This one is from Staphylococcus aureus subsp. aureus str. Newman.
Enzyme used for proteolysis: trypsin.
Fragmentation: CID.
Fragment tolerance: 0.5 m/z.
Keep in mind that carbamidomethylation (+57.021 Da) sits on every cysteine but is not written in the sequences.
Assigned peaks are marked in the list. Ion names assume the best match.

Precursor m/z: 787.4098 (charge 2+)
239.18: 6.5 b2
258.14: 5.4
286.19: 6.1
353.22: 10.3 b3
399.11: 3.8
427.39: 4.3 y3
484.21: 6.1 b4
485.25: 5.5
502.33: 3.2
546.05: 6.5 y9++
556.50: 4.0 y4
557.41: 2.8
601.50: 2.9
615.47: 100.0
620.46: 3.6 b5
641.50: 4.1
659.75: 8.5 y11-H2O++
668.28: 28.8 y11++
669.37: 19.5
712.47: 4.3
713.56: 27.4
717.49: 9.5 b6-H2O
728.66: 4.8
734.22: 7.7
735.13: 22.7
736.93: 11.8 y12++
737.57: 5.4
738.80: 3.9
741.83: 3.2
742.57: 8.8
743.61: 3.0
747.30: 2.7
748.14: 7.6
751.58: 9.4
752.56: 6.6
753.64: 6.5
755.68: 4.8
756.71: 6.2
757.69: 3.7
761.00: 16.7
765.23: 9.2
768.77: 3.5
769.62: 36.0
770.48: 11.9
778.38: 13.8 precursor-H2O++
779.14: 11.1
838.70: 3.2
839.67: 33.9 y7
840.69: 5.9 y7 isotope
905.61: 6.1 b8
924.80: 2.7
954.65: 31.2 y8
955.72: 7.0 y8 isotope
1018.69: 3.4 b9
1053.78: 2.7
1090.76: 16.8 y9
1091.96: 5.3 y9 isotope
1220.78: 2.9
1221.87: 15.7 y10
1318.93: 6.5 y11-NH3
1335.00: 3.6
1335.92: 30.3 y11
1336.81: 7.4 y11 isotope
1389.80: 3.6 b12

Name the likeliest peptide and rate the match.
* THNMK(+8)DGIIELER(+10), probability 99%

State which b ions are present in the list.
b2, b3, b4, b5, b8, b9 and b12.

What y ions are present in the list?
y3, y4, y7, y8, y9, y10, y11 and y12.